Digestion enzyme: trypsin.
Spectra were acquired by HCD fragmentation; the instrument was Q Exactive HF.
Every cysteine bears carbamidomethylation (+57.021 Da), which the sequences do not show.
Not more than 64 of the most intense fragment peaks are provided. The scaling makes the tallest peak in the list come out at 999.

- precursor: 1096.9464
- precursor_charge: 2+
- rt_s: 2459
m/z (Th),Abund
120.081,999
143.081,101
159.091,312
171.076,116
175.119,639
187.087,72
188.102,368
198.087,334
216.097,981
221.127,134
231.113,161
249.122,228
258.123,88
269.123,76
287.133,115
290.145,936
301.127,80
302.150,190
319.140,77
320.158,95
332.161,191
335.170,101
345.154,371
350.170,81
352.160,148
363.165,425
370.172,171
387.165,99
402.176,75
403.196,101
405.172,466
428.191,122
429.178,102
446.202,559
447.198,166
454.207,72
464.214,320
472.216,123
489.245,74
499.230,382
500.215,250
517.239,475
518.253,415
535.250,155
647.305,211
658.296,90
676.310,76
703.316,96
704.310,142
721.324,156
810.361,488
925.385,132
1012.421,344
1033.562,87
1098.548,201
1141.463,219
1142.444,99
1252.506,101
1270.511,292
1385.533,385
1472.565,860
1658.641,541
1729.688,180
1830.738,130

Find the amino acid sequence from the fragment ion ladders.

The precursor ion at m/z 1096.9464 carries charge 2+, so its neutral mass is 2191.878 Da.

y ions: C-terminus first, starting mass water plus a proton (19.018):
y1 175.119: +156.101 = R
y2 290.145: +115.026 = D
y3 405.172: +115.027 = D
y4 518.253: +113.081 = L/I
y6 810.361: +292.108 = a gap that fits E + Y (order open)
y7 925.385: +115.024 = D
y8 1012.421: +87.036 = S
y9 1141.463: +129.042 = E
y10 1270.511: +129.048 = E
y11 1385.533: +115.022 = D
y12 1472.565: +87.032 = S
y13 1658.641: +186.076 = W
y14 1729.688: +71.047 = A
y15 1830.738: +101.050 = T
Beyond the last y ion, up to the whole peptide (MH+): 362.15 = a stretch of undetermined residues

Take a proton (1.007) as the start and read the b series from the N-terminus:
b2 216.097: +215.090 = a gap that fits N + T, or Q + S (order open)
b3 363.165: +147.068 = F
b4 464.214: +101.049 = T
b5 535.250: +71.036 = A
b6 721.324: +186.074 = W

So far the sequence reads [gap 215.090]FTAWSDEESD[gap 292.108]LDDR, with masses in place of the unread parts. Each L may be isoleucine.

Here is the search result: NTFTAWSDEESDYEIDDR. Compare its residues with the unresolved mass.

215.090: NT, 215.091 by calculation
292.108: YE, 292.106 by calculation
The whole peptide comes to 2191.882 Da, against 2191.878 measured.

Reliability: 99%
Fragment matches:
ion	m/z
imm(F)	120.081
imm(W)	159.091
y1	175.119
a2	188.102
b2-H2O	198.087
b2	216.097
int(TF-CO)	221.127
int(TF-H2O)	231.113
int(TF)	249.122
int(AW)	258.123
y2	290.145
int(FTA-H2O)	302.150
int(FTA)	320.158
int(TFT-H2O)	332.161
a3	335.170
b3-H2O	345.154
int(TFT)	350.170
b3	363.165
y3-H2O	387.165
y3	405.172
b4-H2O	446.202
b4	464.214
b5-H2O	517.239
y4	518.253
b5	535.250
b6-H2O	703.316
b6	721.324
y6	810.361
y7	925.385
y8	1012.421
y9	1141.463
y10-H2O	1252.506
y10	1270.511
y11	1385.533
y12	1472.565
y13	1658.641
y14	1729.688
y15	1830.738